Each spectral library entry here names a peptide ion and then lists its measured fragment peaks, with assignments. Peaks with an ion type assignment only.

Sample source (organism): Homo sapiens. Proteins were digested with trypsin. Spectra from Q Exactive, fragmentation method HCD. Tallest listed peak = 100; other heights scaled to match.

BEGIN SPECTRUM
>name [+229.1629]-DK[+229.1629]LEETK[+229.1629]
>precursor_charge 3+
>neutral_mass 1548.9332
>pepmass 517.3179
#mz	abundance	Annotation
230.17	100	whole tag
345.20	44	b1
351.73	18	b2^2
376.28	35	y1
408.27	7	b3^2
472.79	36	b4^2
477.32	37	y2
537.32	13	b5^2
587.84	6	b6^2
603.38	44	y6^2
606.37	28	y3
735.41	25	y4
848.49	13	y5
END SPECTRUM
Confidence in the match: 0.99

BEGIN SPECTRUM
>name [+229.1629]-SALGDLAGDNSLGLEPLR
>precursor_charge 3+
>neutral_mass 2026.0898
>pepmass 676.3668
#mz	abundance	Annotation
175.12	15	y1
230.17	22	whole tag
317.20	5	b1
368.23	15	y3-NH3
385.26	31	y3
388.24	15	b2
473.33	7	a3
501.32	19	b3
514.30	10	y4
558.34	8	b4
627.38	7	y5
673.37	100	b5
684.40	43	y6
786.46	26	b6
797.49	14	y7
829.50	6	a7
857.49	14	b7
884.52	8	y8
1029.54	8	b9
1170.61	8	y11
END SPECTRUM
Confidence in the match: 0.90

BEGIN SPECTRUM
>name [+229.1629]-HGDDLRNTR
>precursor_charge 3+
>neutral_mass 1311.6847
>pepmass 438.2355
#mz	abundance	Annotation
158.09	3	y1-NH3
175.12	15	y1
184.12	4	b1^2
230.17	46	whole tag
265.15	8	y4-NH3^2
270.14	4	b3^2
276.17	3	y2
318.65	2	b4-H2O^2
321.69	7	y5-NH3^2
327.66	5	b4^2
330.20	100	y5^2
339.23	3	a1
367.23	9	b1
373.18	4	y3-NH3
387.71	7	y6^2
390.21	12	y3
453.73	3	b6-NH3^2
529.28	13	y4-NH3
539.28	16	b3
642.37	3	y5-NH3
654.30	34	b4
929.45	4	y8-NH3
END SPECTRUM
Confidence in the match: 0.99

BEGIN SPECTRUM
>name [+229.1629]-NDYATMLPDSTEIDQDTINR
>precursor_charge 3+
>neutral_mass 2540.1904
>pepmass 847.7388
#mz	abundance	Annotation
136.08	11	imm. Y
175.12	22	y1
185.09	14	internal-PD-CO
213.09	35	internal-PD
230.17	28	whole tag
272.14	12	y2-NH3
282.11	12	internal-PDS-H2O
289.16	11	y2
300.12	23	internal-PDS
344.21	10	b1
402.25	8	y3
459.24	54	b2
503.29	49	y4
530.21	8	internal-PDSTE
618.32	13	y5
622.30	36	b3
693.34	51	b4
729.35	12	y6-NH3
746.38	51	y6
766.39	16	a5
776.38	82	b5-H2O
794.39	100	b5
861.41	41	y7
897.44	18	a6
907.42	21	b6-H2O
925.43	71	b6
974.49	33	y8
1038.51	41	b7
1103.53	14	y9
1204.58	9	y10
1291.61	23	y11
1406.64	11	y12
1503.70	35	y13
END SPECTRUM
Confidence in the match: 0.99